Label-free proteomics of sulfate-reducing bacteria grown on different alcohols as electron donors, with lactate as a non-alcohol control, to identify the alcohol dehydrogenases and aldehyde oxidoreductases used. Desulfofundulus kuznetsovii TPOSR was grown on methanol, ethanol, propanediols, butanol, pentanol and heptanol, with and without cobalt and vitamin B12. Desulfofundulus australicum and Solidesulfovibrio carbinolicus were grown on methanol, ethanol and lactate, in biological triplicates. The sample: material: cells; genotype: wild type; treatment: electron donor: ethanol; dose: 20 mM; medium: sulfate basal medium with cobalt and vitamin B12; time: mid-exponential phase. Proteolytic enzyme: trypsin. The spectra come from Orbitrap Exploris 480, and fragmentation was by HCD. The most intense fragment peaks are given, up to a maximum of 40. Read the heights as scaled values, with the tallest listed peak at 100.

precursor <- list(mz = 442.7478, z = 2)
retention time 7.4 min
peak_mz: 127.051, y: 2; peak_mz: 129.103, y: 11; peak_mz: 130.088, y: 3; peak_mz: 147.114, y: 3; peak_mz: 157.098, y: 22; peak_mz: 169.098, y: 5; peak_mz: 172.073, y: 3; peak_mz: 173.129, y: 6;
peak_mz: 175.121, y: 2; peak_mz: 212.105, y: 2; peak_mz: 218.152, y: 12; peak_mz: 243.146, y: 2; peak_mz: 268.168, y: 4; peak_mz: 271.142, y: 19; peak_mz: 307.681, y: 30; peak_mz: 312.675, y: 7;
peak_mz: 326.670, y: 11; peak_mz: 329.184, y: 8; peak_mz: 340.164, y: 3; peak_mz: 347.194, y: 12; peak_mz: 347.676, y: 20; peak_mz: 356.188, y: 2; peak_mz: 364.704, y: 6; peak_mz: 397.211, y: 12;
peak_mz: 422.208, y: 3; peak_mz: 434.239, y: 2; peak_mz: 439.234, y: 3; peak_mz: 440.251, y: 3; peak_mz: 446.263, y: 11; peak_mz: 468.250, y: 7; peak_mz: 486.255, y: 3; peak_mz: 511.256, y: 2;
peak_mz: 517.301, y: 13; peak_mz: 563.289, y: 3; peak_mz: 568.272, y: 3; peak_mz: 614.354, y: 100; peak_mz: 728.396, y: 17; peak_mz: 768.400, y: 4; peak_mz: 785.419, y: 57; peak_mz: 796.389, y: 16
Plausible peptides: {"VGNPAVEAK": 0.99}
Mass error: +5.3 ppm; Backbone bonds with an ion: 8 of 8; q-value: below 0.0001; Protein match: Uncharacterized protein (C3Y92_18260, A0A4P6HQT2); Observed mass: 883.481 Da; Residues whose order the peaks leave open: none
What each peak is: 614.354 (y6) | 785.419 (y8) | 307.681 (y6++) | 157.098 (b2) | 271.142 (b3) | 728.396 (y7) | 517.301 (y5) | 218.152 (y2) | 347.194 (y3) | 397.211 (internal PAVE) | 446.263 (y4) | 129.103 (a2) | 329.184 (y3-H2O) | 468.250 (internal PAVEA) | 364.704 (y7++) | 169.098 (internal PA) | 268.168 (internal PAV) | 768.400 (y8-NH3) | 439.234 (b5) | 172.073 (internal GN) | 147.114 (y1) | 422.208 (b5-NH3) | 340.164 (internal GNPA) | 130.088 (y1-NH3) | 434.239 (prec-NH3++) | 212.105 (internal NP) | 243.146 (a3) | 356.188 (y7-NH3++)